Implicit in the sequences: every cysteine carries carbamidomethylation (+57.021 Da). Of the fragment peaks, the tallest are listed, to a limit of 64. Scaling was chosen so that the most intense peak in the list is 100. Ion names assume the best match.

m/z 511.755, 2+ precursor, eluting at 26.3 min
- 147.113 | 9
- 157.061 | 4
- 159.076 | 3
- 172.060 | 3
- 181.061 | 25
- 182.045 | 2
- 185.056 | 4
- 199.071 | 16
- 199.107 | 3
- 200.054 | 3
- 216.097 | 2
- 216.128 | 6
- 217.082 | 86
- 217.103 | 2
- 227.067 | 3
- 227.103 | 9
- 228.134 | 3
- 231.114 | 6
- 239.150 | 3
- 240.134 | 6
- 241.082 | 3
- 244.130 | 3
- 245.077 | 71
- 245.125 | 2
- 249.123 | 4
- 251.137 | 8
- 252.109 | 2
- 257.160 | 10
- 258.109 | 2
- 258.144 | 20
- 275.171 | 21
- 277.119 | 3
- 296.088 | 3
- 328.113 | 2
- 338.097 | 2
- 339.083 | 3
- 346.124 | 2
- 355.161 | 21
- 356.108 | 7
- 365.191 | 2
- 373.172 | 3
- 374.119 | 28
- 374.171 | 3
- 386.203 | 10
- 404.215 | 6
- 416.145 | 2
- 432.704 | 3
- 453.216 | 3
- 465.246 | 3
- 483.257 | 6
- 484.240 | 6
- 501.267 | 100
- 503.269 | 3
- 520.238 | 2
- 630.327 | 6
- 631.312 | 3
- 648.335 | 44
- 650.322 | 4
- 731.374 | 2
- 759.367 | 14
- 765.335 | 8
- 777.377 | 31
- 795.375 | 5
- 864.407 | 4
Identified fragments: 648.335 -> y5, 258.144 -> y2-H2O, 386.203 -> y3-H2O, 147.113 -> y1, 404.215 -> y3, 630.327 -> y5-H2O, 795.375 -> y6, 631.312 -> y5-NH3, 453.216 -> y7-H2O++, 228.134 -> b2, 731.374 -> y6-CH4SO
Best hit: VQM(+15.99)MLQEK
Confidence: fair, 75%
Could also be: VQM(+15.99)MLEQK, speculative, 20%
Two adjacent residues could be the other way round.
Precursor neutral mass: 1021.495 Da

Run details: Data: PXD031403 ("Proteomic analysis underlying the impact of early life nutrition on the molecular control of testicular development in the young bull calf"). The sample under study is from Bos taurus. The sample: material: testes parenchyma. The proteins were cleaved with trypsin. Fragmentation was carried out by HCD, with Q Exactive as the instrument.